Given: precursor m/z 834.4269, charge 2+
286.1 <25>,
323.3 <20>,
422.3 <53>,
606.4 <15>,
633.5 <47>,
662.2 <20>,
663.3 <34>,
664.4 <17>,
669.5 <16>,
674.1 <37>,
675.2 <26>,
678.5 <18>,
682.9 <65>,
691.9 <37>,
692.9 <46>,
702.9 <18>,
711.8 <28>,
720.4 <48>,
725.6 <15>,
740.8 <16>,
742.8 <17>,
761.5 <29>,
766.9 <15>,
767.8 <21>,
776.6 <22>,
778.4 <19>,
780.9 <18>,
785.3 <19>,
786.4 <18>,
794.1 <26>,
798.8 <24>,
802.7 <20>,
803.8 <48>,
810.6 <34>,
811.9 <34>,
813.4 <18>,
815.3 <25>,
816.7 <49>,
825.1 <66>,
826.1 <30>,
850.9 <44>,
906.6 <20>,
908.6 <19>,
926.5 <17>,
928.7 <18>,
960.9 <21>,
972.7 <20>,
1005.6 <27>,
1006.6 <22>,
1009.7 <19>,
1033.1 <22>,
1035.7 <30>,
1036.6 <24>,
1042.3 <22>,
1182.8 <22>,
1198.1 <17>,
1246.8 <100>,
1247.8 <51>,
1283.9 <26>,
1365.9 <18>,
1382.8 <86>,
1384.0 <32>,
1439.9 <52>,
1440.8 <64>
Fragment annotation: 1246.8 -> y12; 1382.8 -> b13; 422.3 -> b4; 1439.9 -> b14; 1247.8 -> y12 M+1; 633.5 -> y6; 691.9 -> b13++; 663.3 -> b7; 1384.0 -> b13 M+1; 1035.7 -> b10; 761.5 -> y7; 1005.6 -> y9; 1036.6 -> b10 M+1; 1006.6 -> y9 M+1; 1182.8 -> b11; 323.3 -> b3; 908.6 -> y8; 1365.9 -> b13-NH3; 664.4 -> b7 M+1
Leading candidate: GQHVPGSPFQFTVGPL (prob. 99%)
PTMs: none | Elemental formula: C78H114N20O21 | Bond coverage: 9 of 15

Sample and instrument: Organism of origin: Homo sapiens. Proteins were proteolysed with trypsin. Acquired on LTQ Orbitrap Velos with CID. MS2 resolution: low (0.5 m/z tolerance).